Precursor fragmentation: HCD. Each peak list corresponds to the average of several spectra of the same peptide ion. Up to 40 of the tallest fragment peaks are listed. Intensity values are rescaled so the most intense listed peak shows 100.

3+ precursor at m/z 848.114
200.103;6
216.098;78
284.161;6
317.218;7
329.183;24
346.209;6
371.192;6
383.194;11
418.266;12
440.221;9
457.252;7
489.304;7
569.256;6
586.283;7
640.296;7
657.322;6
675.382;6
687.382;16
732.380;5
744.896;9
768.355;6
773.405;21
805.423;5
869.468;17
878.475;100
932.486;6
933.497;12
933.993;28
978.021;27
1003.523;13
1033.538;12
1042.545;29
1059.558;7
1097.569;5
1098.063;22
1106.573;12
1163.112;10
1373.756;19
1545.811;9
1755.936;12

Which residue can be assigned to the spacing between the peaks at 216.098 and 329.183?
That is a gap of 113.085, so it matches leucine or isoleucine (L/I) (residue mass 113.084).

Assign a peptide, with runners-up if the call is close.
  TNLQEAQLLGNGK[Carboxy]KAEQWATGLK 0.99

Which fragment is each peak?
  216.098 b2
  317.218 y3
  329.183 b3
  371.192 internal LQE
  418.266 y4
  489.304 y5
  569.256 b5-NH3
  586.283 b5
  640.296 b6-NH3
  657.322 b6
  675.382 y6
  768.355 b7-NH3
  932.486 y8
  1003.523 y9